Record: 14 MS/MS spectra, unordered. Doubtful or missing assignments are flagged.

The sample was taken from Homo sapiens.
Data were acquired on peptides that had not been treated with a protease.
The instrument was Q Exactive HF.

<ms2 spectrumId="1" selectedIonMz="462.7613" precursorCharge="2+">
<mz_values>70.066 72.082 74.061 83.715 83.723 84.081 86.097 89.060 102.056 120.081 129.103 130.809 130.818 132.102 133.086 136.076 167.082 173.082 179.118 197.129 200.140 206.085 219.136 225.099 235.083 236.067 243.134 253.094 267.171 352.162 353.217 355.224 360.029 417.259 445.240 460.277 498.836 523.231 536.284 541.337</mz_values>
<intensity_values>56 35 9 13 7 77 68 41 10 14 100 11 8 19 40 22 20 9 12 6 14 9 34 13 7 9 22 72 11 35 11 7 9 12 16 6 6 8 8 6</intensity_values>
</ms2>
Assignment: DHVIAKEL
Estimated probability: 98%
Peak assignments: {"K-NH3 immonium": 84.081, "b2": 253.094, "L/I immonium": 86.097, "b3": 352.162, "V immonium": 72.082, "y2-H2O": 243.134, "y1": 132.102, "a2": 225.099, "E immonium": 102.056, "b5": 536.284, "b2-H2O": 235.083, "y4": 460.277}

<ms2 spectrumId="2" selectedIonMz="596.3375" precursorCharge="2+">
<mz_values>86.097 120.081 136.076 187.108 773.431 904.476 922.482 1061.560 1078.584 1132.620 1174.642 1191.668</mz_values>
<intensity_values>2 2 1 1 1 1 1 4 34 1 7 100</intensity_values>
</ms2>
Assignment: not identified

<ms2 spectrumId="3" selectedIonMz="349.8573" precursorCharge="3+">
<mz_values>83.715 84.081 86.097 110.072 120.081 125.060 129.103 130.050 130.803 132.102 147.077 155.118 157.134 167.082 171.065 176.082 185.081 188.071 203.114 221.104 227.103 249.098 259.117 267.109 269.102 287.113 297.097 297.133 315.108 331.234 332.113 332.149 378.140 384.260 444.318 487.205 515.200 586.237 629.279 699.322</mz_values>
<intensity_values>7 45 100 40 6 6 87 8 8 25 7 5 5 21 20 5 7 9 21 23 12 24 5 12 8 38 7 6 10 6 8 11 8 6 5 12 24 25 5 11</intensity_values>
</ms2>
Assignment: EHEHALKAL
Estimated probability: 99%
Peak assignments: {"L/I immonium": 86.097, "K-NH3 immonium": 84.081, "H immonium": 110.072, "b5-H2O": 586.237, "y1": 132.102, "b4-H2O": 515.200, "b2-H2O": 249.098, "b2": 267.109, "b6-H2O": 699.322, "b3-H2O": 378.140, "y3": 331.234, "int. ALKA": 384.260, "y4": 444.318}

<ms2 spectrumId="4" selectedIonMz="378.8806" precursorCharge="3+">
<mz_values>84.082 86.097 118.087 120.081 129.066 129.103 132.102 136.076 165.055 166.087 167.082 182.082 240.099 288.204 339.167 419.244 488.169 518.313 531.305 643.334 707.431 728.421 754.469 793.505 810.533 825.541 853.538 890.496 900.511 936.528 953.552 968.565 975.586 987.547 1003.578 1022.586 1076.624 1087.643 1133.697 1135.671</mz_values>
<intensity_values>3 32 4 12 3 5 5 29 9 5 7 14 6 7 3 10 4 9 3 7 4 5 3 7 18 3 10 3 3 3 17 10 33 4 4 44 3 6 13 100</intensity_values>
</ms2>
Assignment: GRIKVNGIDY
Estimated probability: 60%
Peak assignments: {"L/I immonium": 86.097, "Y immonium": 136.076, "b9": 953.552, "y1": 182.082, "b7-H2O": 707.431, "b9-NH3": 936.528, "K-NH3 immonium": 84.082}

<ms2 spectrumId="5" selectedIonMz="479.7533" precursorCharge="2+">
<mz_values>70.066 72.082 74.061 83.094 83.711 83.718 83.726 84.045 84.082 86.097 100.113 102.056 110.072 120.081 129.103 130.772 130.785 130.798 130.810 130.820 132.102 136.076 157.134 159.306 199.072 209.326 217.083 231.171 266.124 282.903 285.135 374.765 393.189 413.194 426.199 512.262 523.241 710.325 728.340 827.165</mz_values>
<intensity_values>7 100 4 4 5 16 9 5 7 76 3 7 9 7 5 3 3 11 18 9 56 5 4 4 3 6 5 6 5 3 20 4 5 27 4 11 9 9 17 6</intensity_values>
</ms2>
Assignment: FHQVSEVL
Estimated probability: 99%
Peak assignments: {"V immonium": 72.082, "L/I immonium": 86.097, "y1": 132.102, "b3": 413.194, "b2": 285.135, "b6": 728.340, "b4": 512.262, "H immonium": 110.072, "b6-H2O": 710.325, "F immonium": 120.081, "E immonium": 102.056, "y2": 231.171, "E-H2O immonium": 84.045, "int. SE": 217.083, "int. HQ": 266.124, "int. SE-H2O": 199.072}

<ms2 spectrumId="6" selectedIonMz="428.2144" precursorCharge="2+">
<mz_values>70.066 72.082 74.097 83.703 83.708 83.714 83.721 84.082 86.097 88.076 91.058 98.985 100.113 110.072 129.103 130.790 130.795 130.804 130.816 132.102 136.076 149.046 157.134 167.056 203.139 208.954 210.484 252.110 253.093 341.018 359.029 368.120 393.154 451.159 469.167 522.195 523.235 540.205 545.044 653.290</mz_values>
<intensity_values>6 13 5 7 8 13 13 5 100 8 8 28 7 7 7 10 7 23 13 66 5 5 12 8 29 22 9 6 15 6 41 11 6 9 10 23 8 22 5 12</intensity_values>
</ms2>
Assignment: DHDTAIAL
Estimated probability: 99%
Peak assignments: {"L/I immonium": 86.097, "y1": 132.102, "y2": 203.139, "b5-H2O": 522.195, "b5": 540.205, "b2": 253.093, "b6": 653.290, "b3": 368.120, "b4": 469.167, "b4-H2O": 451.159, "H immonium": 110.072}

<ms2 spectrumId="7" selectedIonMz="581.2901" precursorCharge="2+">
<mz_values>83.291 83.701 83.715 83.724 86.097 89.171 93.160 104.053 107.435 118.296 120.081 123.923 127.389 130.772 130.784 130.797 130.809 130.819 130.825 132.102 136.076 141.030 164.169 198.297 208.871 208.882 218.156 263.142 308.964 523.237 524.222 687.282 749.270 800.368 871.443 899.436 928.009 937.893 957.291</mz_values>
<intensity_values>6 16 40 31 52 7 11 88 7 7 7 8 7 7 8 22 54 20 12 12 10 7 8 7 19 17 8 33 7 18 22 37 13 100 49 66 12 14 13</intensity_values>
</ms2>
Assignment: RHDDYLVML
Estimated probability: 99%
Peak assignments: {"b6": 800.368, "M immonium": 104.053, "b7": 899.436, "L/I immonium": 86.097, "a7": 871.443, "b5": 687.282, "y2": 263.142, "b4": 524.222, "y1": 132.102, "Y immonium": 136.076}

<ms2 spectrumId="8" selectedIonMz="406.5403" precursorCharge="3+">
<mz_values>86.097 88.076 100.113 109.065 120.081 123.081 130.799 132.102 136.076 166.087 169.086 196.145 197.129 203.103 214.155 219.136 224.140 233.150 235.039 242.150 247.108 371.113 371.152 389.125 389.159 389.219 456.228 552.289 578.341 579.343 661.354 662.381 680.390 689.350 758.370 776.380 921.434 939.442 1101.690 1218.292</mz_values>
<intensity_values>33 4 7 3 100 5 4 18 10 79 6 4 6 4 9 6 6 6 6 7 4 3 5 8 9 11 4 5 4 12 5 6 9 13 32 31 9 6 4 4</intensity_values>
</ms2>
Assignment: SPRPNHSYIF
Estimated probability: 99%
Peak assignments: {"F immonium": 120.081, "y1": 166.087, "L/I immonium": 86.097, "b7-H2O": 758.370, "b7": 776.380, "b6": 689.350, "Y immonium": 136.076, "b8-H2O": 921.434, "b8": 939.442, "b5": 552.289, "a6": 661.354}

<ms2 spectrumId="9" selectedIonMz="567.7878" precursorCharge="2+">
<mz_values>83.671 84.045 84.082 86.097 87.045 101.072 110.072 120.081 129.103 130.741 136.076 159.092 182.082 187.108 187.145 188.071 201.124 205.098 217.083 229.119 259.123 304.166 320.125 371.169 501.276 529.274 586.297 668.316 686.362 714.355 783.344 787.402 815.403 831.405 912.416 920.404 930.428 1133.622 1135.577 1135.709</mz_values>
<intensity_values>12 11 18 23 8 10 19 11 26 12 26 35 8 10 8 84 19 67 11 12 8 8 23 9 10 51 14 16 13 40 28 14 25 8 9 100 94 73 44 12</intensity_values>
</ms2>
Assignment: VEQM(+15.99)KAQVW
Estimated probability: 90%
Peak assignments: {"y1": 205.098, "W immonium": 159.092, "a2": 201.124, "K-NH3 immonium": 84.082, "b2": 229.119, "E-H2O immonium": 84.045, "Q immonium": 101.072, "y2": 304.166, "b7": 831.405}

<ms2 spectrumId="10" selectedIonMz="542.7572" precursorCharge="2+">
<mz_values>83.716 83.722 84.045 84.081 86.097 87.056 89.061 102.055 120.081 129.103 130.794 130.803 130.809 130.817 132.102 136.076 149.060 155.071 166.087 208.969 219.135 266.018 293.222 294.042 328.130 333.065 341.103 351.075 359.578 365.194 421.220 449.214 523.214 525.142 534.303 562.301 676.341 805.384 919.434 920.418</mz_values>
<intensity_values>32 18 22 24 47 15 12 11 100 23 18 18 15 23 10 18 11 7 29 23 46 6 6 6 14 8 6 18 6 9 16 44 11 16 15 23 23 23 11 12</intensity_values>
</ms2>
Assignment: (-17.03)-QTVHINENF
Estimated probability: 99%
Peak assignments: {"F immonium": 120.081, "L/I immonium": 86.097, "b4": 449.214, "y1": 166.087, "b6": 676.341, "b5": 562.301, "b7": 805.384, "a1": 84.045, "a4": 421.220, "N immonium": 87.056, "a5": 534.303, "E immonium": 102.055, "y4": 523.214, "b8": 919.434, "int. HIN": 365.194}

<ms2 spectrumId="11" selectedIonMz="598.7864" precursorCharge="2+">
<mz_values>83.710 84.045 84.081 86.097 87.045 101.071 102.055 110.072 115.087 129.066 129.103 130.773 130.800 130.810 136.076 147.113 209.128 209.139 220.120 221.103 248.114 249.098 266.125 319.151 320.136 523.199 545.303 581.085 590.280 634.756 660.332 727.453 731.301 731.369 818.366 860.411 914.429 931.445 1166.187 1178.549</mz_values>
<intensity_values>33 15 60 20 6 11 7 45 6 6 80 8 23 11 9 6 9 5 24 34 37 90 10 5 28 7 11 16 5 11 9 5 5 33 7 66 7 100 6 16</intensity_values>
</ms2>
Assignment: QHAEADREQL
Estimated probability: 99%
Peak assignments: {"y8": 931.445, "b2-NH3": 249.098, "y7": 860.411, "H immonium": 110.072, "b2-H2O": 248.114, "y6": 731.369, "b3-NH3": 320.136, "L/I immonium": 86.097, "E-H2O immonium": 84.045, "a1": 101.071, "y4": 545.303, "b2": 266.125, "y5": 660.332, "y8-NH3": 914.429, "E immonium": 102.055, "b3-H2O": 319.151}

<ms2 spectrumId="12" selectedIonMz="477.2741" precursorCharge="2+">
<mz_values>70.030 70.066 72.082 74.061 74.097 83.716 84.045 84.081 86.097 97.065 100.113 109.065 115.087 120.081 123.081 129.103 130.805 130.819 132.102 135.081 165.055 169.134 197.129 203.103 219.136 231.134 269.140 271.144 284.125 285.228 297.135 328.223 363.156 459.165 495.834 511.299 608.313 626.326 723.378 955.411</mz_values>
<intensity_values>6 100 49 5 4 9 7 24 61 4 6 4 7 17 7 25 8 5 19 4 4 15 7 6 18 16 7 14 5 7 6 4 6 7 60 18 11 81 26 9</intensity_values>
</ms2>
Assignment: SRVPADPVL
Estimated probability: 98%
Peak assignments: {"P immonium": 70.066, "b6": 626.326, "L/I immonium": 86.097, "V immonium": 72.082, "b7": 723.378, "y1": 132.102, "b5": 511.299, "int. VP-CO": 169.134, "b6-H2O": 608.313, "int. VP": 197.129, "int. PAD": 284.125, "y3": 328.223}

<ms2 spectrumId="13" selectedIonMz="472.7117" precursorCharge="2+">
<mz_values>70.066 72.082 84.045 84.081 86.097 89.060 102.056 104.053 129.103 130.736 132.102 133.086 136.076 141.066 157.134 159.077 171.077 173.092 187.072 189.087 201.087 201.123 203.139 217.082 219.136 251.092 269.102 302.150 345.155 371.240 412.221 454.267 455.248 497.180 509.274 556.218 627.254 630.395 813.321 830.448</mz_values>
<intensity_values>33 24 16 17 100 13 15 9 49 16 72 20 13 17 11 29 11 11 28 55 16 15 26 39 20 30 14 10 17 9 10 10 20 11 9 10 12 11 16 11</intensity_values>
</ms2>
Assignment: GEMEHSAAL
Estimated probability: 60%
Peak assignments: {"L/I immonium": 86.097, "y1": 132.102, "a2": 159.077, "b2": 187.072, "y2": 203.139, "b8": 813.321, "E-H2O immonium": 84.045, "E immonium": 102.056, "M immonium": 104.053}

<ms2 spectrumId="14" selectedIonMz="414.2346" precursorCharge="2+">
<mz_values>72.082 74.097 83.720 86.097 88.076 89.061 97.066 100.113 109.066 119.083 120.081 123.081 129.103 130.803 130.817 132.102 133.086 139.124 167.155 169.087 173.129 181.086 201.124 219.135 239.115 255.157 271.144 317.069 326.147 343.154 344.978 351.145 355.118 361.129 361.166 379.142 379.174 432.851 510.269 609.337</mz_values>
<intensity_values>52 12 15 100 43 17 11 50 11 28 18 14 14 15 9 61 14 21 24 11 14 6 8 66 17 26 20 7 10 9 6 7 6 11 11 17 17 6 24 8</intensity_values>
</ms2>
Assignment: THSLAVSL
Estimated probability: 98%
Peak assignments: {"L/I immonium": 86.097, "y2": 219.135, "y1": 132.102, "V immonium": 72.082, "b5": 510.269, "b2": 239.115, "b3": 326.147, "y2-H2O": 201.124, "b6": 609.337}